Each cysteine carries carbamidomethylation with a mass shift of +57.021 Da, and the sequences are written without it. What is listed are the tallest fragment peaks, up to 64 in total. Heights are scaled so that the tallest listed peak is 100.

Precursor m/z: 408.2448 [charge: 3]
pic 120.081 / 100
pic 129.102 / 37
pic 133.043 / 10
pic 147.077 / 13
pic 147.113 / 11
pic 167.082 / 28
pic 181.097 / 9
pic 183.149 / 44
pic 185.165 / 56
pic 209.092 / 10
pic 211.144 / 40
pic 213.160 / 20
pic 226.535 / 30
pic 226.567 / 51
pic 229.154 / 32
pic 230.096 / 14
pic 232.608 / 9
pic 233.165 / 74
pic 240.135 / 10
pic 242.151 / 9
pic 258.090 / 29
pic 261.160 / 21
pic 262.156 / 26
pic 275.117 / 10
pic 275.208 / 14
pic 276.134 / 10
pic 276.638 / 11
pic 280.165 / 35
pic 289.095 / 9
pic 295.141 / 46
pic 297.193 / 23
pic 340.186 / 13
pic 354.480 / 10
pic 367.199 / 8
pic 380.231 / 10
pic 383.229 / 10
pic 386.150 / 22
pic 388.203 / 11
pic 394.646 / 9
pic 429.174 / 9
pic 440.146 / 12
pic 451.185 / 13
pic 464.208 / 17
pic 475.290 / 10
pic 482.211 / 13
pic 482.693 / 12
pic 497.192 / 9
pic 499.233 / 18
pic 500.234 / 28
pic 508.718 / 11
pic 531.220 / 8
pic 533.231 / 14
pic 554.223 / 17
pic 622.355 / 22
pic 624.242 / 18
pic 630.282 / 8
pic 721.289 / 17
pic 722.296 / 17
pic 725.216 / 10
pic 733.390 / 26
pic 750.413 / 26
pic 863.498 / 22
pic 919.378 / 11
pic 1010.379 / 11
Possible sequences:
1) VLFIQFAEKK, high, 99%
Formula: C60H95N13O14 | Calculated monoisotopic mass: 1221.7121 Da | Mass error: +0.3 ppm | Share of listed intensity explained: 27% | Cleavages seen: 7 of 9 | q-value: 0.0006 | Protein: PpiC domain-containing protein (CBS1_08220, A0ABX5QU95) | Position in protein: 85-94 | Neutral mass: 1221.713 Da | Order not fixed by the main ion series: V1-L2, A7-E8
What each peak is: y1 +K 147.113, y2 +K 275.208, y4 +AE 475.290, y5 +F 622.355, y6 +Q 750.413, y7 +I 863.498, b2 +VL 213.160, y1-H2O 129.102, y6-NH3 733.390, y6-NH3++ 367.199, a2 185.165, immonium F 120.081

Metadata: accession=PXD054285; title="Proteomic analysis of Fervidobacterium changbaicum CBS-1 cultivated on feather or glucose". The sample under study is from Fervidobacterium changbaicum. Sample conditions: strain: CBS-1; genome: CP026721. The digestion used trypsin. Instrument | Orbitrap Exploris 480.